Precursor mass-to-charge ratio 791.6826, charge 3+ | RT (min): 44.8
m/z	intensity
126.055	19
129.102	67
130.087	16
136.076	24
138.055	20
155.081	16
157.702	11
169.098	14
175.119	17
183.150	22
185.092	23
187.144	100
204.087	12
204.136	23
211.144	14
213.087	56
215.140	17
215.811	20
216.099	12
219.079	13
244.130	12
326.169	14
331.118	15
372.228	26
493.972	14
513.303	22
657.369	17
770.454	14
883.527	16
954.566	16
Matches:
- IPDMEDDDDDEEAIIREPAGK, 0.90
Molecular formula: C97H153N25O42S; Calculated monoisotopic mass: 2372.0326 Da; Mass error: -2.8 ppm; Bond coverage: 8 of 20; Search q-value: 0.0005; Precursor neutral mass: 2372.026 Da; Termini: one end was not made by the enzyme; Stretches of unproven order: I1-P2, M4-E12, R16-E17, P18-A19, G20-K21
Interpreted peaks:
y1-18	129.102
y4	372.228
y2	204.136
a2	183.150
y6	657.369
y9	954.566
y8	883.527
y1-17	130.087
y7	770.454
b3	326.169
b2	211.144

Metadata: Sample conditions: material: conidial surface peptides (trypsin shaving); medium: potato dextrose agar. Digestion of the proteins employed trypsin. The instrument used was Q Exactive HF.